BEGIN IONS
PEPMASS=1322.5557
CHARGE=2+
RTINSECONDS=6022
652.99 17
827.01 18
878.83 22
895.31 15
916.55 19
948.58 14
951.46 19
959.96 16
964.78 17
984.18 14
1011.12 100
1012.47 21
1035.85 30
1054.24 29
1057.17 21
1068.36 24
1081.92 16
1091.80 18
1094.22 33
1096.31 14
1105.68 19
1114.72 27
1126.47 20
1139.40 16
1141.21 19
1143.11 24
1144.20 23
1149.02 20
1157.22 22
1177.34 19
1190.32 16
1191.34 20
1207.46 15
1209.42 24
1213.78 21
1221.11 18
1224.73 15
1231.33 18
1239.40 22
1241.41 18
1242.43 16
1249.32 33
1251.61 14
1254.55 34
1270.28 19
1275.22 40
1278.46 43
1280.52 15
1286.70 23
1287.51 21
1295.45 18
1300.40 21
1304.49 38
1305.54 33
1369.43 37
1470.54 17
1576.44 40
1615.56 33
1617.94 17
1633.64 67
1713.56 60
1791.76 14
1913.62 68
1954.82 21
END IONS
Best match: SGSAIDSISLHWDTYPSHC[Nethylmaleimide]NTC[Nethylmaleimide]
Confidence: very high
Monoisotopic mass: 2643.1006 Da
Source protein: Zymogen granule membrane protein 16 (Zg16, Q8K0C5)
Observed mass: 2643.097 Da
Residues the ladder does not order: S1-I8, S9-L10, P16-S17, C19-N20, T21-C22
Annotation: 1011.12 y7, 1913.62 y14, 1633.64 b15, 1713.56 y12, 1576.44 y11, 1275.22 y9, 1369.43 b13, 1254.55 b12, 1615.56 b15-H2O, 1068.36 b11, 1157.22 y8-NH3, 1954.82 b18, 1149.02 b20++, 827.01 y5, 1470.54 b14

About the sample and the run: Peptides were generated by digestion with trypsin. MS instrument: Orbitrap Fusion Lumos | fragmentation: CID. Fragment tolerance: 0.5 m/z.